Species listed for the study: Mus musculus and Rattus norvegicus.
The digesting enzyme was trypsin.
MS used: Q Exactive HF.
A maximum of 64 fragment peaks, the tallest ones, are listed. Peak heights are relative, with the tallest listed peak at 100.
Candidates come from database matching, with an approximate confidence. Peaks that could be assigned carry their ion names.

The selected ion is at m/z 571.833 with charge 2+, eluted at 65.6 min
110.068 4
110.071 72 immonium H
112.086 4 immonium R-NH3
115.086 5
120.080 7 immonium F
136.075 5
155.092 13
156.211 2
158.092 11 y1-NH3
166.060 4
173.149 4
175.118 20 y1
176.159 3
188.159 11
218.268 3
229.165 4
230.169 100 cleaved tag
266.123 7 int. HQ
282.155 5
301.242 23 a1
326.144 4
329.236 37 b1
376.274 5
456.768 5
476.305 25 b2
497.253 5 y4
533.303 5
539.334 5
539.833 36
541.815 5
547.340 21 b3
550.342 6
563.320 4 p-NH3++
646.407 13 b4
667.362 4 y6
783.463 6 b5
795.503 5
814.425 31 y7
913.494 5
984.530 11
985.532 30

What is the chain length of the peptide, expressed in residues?
8 residues.

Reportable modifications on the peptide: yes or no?
Yes, a TMT 6/10/11-plex tag on the N-terminus.

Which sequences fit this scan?
(tmt)-VFAVHQGR
Confidence: confident, 99%
Also possible: none found

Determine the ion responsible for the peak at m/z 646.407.
The ion at m/z 646.407 is b4, corresponding to the first 4 residues (VFAV), charge 1+.

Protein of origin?
Fibronectin (Fn1, P11276, Mus musculus), residues 976 to 983; number of other genes with the same peptide: 1.

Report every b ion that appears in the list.
b1, b2, b3, b4 and b5.

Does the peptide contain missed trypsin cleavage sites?
None present.